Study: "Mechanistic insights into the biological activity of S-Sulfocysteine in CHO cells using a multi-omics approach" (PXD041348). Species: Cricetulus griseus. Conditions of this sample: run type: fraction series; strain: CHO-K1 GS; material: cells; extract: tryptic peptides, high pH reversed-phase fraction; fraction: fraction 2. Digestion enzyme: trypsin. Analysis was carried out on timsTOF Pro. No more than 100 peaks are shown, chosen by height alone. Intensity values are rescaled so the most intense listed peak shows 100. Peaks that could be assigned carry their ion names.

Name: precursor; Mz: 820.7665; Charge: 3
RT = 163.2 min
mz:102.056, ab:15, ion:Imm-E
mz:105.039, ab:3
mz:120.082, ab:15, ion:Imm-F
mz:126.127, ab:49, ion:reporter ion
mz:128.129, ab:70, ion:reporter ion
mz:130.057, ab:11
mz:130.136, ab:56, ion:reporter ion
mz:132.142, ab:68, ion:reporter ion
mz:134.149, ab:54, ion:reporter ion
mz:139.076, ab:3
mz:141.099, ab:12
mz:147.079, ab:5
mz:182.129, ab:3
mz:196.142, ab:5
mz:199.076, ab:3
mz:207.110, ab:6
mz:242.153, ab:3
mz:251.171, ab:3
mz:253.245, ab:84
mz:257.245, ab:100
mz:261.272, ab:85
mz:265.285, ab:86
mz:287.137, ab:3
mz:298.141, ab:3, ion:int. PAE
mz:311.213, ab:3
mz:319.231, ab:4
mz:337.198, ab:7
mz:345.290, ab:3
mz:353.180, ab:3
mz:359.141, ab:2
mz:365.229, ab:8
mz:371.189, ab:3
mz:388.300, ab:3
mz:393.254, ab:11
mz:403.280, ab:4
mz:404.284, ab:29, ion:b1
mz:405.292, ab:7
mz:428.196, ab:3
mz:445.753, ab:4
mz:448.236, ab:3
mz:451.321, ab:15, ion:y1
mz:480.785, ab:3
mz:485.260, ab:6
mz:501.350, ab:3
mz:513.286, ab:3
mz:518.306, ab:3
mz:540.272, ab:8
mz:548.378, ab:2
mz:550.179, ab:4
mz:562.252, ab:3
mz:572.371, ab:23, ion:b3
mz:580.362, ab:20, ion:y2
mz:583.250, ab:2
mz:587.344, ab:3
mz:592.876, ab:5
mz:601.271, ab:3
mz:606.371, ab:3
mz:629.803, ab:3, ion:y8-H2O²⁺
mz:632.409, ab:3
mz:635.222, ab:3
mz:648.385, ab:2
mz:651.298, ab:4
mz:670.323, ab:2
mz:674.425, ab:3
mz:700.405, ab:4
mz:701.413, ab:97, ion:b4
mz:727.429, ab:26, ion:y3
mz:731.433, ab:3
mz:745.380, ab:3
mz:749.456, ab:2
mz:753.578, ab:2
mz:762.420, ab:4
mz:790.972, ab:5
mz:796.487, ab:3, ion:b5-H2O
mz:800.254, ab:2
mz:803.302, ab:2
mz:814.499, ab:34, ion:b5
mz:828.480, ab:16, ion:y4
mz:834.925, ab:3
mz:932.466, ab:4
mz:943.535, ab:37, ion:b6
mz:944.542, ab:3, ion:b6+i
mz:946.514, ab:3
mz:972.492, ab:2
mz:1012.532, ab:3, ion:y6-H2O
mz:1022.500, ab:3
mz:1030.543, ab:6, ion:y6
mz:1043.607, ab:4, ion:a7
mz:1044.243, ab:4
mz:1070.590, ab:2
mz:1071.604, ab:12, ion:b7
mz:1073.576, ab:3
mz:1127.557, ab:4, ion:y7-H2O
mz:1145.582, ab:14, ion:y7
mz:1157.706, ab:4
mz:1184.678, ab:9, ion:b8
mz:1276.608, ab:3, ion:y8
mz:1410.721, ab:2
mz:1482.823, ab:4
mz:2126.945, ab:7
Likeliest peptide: [TMTpro]-VPAELEQIMDSDTFEK[TMTpro]
Probability correct: 0.99
Error: +1.0 ppm
Matched intensity: 52%
Cleavages seen: 13 of 15
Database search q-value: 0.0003
Source protein: CAAX prenyl protease (Zmpste24, G3HCM4)
Taxon: Cricetulus griseus
Observed mass: 2459.278 Da